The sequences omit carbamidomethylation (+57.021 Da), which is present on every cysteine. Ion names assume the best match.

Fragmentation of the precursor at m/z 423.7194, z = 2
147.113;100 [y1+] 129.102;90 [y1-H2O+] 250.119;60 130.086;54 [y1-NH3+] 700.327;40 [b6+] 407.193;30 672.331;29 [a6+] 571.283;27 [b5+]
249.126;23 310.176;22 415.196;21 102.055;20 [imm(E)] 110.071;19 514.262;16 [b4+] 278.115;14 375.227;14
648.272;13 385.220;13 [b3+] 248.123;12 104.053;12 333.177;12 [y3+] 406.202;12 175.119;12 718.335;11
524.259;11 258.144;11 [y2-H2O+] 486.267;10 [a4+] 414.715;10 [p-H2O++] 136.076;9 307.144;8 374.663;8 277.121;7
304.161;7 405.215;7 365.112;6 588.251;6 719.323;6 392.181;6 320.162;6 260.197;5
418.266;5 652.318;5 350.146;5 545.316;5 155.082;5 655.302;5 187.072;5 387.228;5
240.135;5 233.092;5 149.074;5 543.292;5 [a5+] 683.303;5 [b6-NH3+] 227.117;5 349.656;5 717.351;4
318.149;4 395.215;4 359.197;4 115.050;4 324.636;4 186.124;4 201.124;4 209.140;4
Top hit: RVEEGEK, fairly confident
Mods: none
Chemical formula: C34H59N11O14
Mass error: -0.1 ppm
Bond coverage: 4 of 6
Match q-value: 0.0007
Precursor neutral mass: 845.424 Da
Order not shown by the fragments: R1-E3

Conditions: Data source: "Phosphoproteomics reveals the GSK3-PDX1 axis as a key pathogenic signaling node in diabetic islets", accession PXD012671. Species listed for the study: Homo sapiens and Mus musculus. Sample details: material: pancreatic islets. Digested with trypsin. The peptide ions were fragmented by HCD; the mass spectrometer was Q Exactive.